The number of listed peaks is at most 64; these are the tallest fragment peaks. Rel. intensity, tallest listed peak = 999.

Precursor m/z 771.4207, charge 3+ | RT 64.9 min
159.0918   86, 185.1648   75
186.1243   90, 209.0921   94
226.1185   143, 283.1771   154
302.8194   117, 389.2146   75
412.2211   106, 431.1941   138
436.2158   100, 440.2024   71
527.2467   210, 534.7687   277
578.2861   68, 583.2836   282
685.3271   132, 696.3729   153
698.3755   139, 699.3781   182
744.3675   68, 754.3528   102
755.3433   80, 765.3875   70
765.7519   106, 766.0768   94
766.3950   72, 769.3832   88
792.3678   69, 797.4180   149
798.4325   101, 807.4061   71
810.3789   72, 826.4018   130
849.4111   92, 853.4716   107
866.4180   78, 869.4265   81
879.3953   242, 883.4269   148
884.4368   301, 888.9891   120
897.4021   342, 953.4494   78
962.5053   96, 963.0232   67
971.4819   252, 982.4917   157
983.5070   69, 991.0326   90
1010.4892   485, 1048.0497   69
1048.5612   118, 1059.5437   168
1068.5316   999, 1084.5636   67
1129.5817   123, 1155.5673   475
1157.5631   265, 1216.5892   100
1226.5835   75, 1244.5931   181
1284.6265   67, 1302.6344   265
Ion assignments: 389.2146 y4 | 853.4716 b16++ | 888.9891 b17++ +A | 991.0326 b19++ +FG | 1048.0497 b20++ +N | 765.7519 precursor-NH3+++
ID: GGAVRDRLLQSNPVLEAFGNAK (prob. 60%)
Precursor neutral mass: 2311.240 Da
Apparently also in the isolation window: YRSASSASSLFSPSSTLFSSSR/3 at m/z 771.38, with 436.2158 y4 | 583.2836 y5 | 797.4180 y7 | 810.3789 b8 | 897.4021 b9 | 971.4819 y9 | 1010.4892 b10 | 1068.5316 y10 | 1155.5673 y11 | 1157.5631 b11 | 1244.5931 b12 | 1302.6344 y12

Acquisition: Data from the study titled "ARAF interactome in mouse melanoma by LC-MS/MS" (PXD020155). Sample from Mus musculus. The sample: strain: NRAS-mutated mouse melanoma cells; material: cultured melanoma cells; medium: HAM F-12 with 10% fetal bovine serum; extract: anti-ARAF immunoprecipitation, on-bead tryptic digest. Digestion: trypsin. Mass spectrometer Q Exactive HF-X, fragmentation HCD.